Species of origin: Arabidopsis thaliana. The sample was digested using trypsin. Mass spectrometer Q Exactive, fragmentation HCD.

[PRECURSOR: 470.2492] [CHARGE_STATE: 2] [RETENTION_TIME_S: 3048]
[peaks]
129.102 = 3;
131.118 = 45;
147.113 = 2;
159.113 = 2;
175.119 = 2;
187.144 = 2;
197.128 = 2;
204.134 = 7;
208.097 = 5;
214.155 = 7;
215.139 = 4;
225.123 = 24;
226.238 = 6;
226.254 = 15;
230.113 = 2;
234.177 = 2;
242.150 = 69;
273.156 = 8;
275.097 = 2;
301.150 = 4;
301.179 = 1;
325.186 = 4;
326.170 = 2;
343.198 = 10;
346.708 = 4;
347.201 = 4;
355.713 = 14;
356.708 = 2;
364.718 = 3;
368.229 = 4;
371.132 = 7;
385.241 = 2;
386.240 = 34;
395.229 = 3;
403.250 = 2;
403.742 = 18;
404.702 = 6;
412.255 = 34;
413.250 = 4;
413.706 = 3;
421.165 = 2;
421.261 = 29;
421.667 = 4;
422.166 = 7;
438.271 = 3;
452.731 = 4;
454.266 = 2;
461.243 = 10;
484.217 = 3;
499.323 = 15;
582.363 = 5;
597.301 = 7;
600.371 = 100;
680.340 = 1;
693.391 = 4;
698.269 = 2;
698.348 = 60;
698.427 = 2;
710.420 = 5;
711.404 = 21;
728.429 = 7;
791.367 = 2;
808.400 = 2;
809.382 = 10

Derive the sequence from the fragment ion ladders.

The precursor at m/z 470.2492 with charge 2+ has a neutral mass of 938.484 Da.

y ladder (C-terminus first), start = water + proton (19.018):
y1 147.113: +128.095 = K
y2 204.134: +57.021 = G
y3 371.132: +166.998 = S(+79.97)
y4 484.217: +113.085 = L/I
y5 597.301: +113.084 = L/I
y6 698.348: +101.047 = T
From: last y ion; to: whole peptide (MH+); difference: 241.14 = tentatively L/I + Q, order unknown

b series from the N-terminal end, starting value H+ (1.007):
b2 242.150: +241.143 = tentatively L/I + Q, order unknown
b3 343.198: +101.048 = T

That gives [gap 241.143]TLLS(ph)GK; these steps do not settle the rest. Mass does not tell L from I, so L stands for either.

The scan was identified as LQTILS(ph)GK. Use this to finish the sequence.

Gap 241.143 -> LQ (241.143)
The whole peptide comes to 938.484 Da, against 938.484 measured.

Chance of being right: 0.99
Explained peaks: [(129.10, "y1-H2O"), (147.11, "y1"), (187.14, "int TI-CO"), (197.13, "int TI-H2O"), (204.13, "y2"), (214.16, "a2"), (215.14, "int TI"), (225.12, "b2-NH3"), (230.11, "int QT"), (242.15, "b2"), (273.16, "y3-H3PO4"), (325.19, "b3-H2O"), (326.17, "b3-NH3"), (343.20, "b3"), (364.72, "y7-H3PO4++"), (371.13, "y3"), (386.24, "y4-H3PO4"), (404.70, "y7-H2O++"), (413.71, "y7++"), (421.26, "precursor-H3PO4++"), (438.27, "b4-H2O"), (461.24, "precursor-H2O++"), (484.22, "y4"), (499.32, "y5-H3PO4"), (597.30, "y5"), (600.37, "y6-H3PO4"), (680.34, "y6-H2O"), (698.35, "y6"), (728.43, "y7-H3PO4"), (808.40, "y7-H2O"), (809.38, "y7-NH3")]